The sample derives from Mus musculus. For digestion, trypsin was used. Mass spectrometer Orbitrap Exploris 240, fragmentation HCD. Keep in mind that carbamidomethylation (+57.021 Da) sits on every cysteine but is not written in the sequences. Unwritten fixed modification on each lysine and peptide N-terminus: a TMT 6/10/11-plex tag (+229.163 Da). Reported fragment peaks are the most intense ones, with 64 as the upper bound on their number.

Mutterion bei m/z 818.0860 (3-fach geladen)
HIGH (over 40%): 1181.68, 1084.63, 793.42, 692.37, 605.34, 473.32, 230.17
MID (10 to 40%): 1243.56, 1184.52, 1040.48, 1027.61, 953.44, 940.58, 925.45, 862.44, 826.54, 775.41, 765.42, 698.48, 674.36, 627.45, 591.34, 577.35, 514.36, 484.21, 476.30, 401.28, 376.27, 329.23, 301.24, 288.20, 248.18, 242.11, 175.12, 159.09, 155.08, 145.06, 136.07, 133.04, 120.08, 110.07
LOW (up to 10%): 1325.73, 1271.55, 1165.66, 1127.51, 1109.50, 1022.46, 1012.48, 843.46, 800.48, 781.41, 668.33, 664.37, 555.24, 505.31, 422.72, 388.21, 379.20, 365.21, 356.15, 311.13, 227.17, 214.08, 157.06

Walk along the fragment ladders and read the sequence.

Precursor m/z = 818.0860, charge = 3+, neutral mass = 2451.236 Da.

y series, C-terminal residue first, counted from water plus a proton (19.018):
y1 175.12: +156.10 = R
y2 288.20: +113.08 = L/I
y3 401.28: +113.08 = L/I
y4 514.36: +113.08 = L/I
y5 627.45: +113.09 = L/I
y6 698.48: +71.03 = A
y7 826.54: +128.06 = Q
y8 940.58: +114.04 = N
y9 1027.61: +87.03 = S
y10 1084.63: +57.02 = G
y11 1181.68: +97.05 = P
y13 1325.73: +144.05 = a gap that could be G + S
Going from the last y ion to the whole peptide (MH+): 1126.51 = a gap (residues unknown)

b series, N-terminal end first, starting from the mass of a proton (1.007):
b1 329.23: +328.22 = V with the terminal +229.16
b2 476.30: +147.07 = F
b3 605.34: +129.04 = E
b4 692.37: +87.03 = S
b5 793.42: +101.05 = T
b6 953.44: +160.02 = C(+57.02)
b7 1040.48: +87.04 = S
b8 1127.51: +87.03 = S
b9 1184.52: +57.01 = G
b10 1271.55: +87.03 = S

Record: peptide VFESTCSSGSPGSNQALLLLR, matched; mass 2451.263 Da, calculated. The mass differences alone cannot distinguish L from I.

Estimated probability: 99%
Annotated peaks:
175.12: y1
288.20: y2
401.28: y3
514.36: y4
627.45: y5
698.48: y6
826.54: y7
940.58: y8
1027.61: y9
1084.63: y10
1181.68: y11
591.34: y11++
1325.73: y13
329.23: b1
476.30: b2
605.34: b3
692.37: b4
793.42: b5
953.44: b6
1040.48: b7
1127.51: b8
1184.52: b9
1271.55: b10
674.36: b4-H2O
775.41: b5-H2O
1022.46: b7-H2O
1109.50: b8-H2O
301.24: a1
577.35: a3
664.37: a4
765.42: a5
925.45: a6
1012.48: a7
1243.56: a10
145.06: int SG
155.08: int PG
227.17: int LL
242.11: int GSP
356.15: int PGSN
484.21: int PGSNQ
555.24: int PGSNQA
120.08: immonium F
133.04: immonium C(cam)
230.17: intact tag